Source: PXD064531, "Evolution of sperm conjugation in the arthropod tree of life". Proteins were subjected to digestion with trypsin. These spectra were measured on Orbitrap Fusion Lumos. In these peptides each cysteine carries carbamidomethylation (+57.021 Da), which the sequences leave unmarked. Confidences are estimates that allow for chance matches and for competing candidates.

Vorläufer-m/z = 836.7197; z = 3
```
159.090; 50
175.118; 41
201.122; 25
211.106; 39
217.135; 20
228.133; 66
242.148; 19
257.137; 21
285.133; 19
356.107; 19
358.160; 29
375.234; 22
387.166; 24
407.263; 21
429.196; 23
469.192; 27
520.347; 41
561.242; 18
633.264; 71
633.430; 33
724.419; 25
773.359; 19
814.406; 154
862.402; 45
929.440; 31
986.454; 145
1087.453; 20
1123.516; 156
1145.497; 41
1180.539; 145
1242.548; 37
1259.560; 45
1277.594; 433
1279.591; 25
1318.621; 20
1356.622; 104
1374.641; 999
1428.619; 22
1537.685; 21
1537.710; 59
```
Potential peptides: {"VQEDIEAWYPPGHGDFYESLR": "confident, 99%"}
Elemental formula: C115H158N28O36; Intensity explained: 84%; Bonds covered: 12 of 20; Precursor neutral mass: 2507.137 Da
Identified fragments: y(12)+ 1374.641, y(11)+ 1277.594, y(9)+ 1123.516, y(6)+ 814.406, y(8)+ 986.454, y(10)+ 1180.539, y(12)-H2O+ 1356.622, b(2)+ 228.133, y(13)+ 1537.710, imm(W) 159.090, y(14)++ 862.402, y(11)-H2O+ 1259.560, y(1)+ 175.118, b(2)-NH3+ 211.106, y(7)+ 929.440, internal EDI 358.160, internal SL 201.122, internal EAW 387.166, internal DIEA 429.196, y(3)+ 375.234, internal PPGHGD 561.242